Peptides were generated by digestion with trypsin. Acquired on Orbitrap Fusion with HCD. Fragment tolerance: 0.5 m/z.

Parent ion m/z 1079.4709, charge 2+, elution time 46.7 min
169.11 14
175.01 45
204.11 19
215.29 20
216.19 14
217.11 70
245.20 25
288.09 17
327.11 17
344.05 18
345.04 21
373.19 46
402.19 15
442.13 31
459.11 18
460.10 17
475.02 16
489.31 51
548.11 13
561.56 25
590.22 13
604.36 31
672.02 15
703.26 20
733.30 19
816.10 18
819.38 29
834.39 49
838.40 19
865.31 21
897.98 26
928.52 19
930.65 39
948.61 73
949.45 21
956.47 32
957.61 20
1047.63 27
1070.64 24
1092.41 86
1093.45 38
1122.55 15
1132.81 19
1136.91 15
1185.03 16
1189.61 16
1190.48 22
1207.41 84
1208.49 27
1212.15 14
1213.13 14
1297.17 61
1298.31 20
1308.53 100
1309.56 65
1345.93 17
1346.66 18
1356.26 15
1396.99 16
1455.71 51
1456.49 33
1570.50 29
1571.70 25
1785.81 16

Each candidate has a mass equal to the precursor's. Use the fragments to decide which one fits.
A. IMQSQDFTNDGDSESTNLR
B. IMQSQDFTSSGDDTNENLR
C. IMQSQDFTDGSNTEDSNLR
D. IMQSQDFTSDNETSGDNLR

Answer: C
Looking at matched b and y ions, we get 17 for A, 15 for B, 19 for C and 15 for D.

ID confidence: confident, 99%
Peaks accounted for: y12 = 1308.53; y10 = 1092.41; y11 = 1207.41; y8 = 948.61; a2 = 217.11; y12+i = 1309.56; y4 = 489.31; y13 = 1455.71; y7 = 834.39; b3 = 373.19; y1 = 175.01; y10+i = 1093.45; b4-18 = 442.13; y5 = 604.36; y14 = 1570.50; y11+i = 1208.49; y14+i = 1571.70; b2 = 245.20; precursor-18(2+) = 1070.64; y11-17 = 1190.48; a3 = 345.04; y8+i = 949.45; b6 = 703.26; y6 = 733.30; y2 = 288.09; y16 = 1785.81; y3 = 402.19